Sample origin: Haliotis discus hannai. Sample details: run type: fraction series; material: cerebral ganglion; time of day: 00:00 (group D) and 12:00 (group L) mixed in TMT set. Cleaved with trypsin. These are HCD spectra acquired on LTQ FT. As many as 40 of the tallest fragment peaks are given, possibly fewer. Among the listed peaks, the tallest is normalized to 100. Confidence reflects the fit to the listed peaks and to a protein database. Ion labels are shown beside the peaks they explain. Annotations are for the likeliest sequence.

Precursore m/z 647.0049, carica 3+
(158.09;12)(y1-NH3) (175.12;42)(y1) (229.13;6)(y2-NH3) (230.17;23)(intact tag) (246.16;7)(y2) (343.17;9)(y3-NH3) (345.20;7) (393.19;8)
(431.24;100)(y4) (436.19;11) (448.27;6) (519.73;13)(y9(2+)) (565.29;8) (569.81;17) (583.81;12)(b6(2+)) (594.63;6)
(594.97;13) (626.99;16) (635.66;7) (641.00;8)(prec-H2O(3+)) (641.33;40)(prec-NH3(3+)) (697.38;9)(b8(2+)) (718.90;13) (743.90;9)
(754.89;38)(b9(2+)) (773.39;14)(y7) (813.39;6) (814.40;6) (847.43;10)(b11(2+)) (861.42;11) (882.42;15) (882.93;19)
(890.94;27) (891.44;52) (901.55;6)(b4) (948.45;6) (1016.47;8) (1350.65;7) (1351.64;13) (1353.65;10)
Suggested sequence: [TMT6plex]-K[TMT6plex]NAENELNDANAR and a sodium ion in place of a proton (+21.982 Da), position not fixed by the fragments
Match probability: 0.90
From protein: Paramyosin (A0A286QYA2); Residues: 623-635